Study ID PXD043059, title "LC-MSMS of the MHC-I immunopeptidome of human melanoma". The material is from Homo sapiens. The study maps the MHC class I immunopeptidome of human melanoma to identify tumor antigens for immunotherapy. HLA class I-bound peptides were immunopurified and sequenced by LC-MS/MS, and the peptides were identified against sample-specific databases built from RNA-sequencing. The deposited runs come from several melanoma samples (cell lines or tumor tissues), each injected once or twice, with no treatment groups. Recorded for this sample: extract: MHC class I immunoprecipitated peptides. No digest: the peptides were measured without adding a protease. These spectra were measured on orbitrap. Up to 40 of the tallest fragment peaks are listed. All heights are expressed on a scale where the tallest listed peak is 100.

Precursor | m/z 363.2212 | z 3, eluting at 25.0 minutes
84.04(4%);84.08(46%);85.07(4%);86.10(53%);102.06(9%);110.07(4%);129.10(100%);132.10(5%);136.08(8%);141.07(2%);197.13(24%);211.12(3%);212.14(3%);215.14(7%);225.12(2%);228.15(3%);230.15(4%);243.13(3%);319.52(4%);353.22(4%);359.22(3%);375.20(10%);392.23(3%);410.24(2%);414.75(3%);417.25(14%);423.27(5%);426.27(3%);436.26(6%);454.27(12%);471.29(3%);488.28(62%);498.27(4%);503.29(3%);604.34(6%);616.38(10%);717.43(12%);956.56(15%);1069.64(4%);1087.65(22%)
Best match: ELKTKAREL
Confidence: very high, 99%
Modified residues: none
Molecular formula: C47H86N14O15
Calculated mass: 1086.6397 Da
Share of listed intensity explained: 61%
From protein: LINE-1 retrotransposable element ORF1 protein (L1RE1, Q9UN81)
Ion assignments: 84.08 (K-NH3 immonium) | 86.10 (L/I immonium) | 102.06 (a_1) | 132.10 (y_1) | 212.14 (internal KT-H2O) | 215.14 (a_2) | 225.12 (b_2-H2O) | 228.15 (internal AR) | 230.15 (internal KT) | 243.13 (b_2) | 353.22 (b_3-H2O) | 359.22 (y_6²⁺) | 414.75 (y_7-NH3²⁺) | 417.25 (y_3) | 423.27 (y_7²⁺) | 454.27 (b_4-H2O) | 471.29 (y_8-NH3²⁺) | 488.28 (y_4) | 616.38 (y_5) | 717.43 (y_6) | 956.56 (b_8) | 1087.65 (precursor)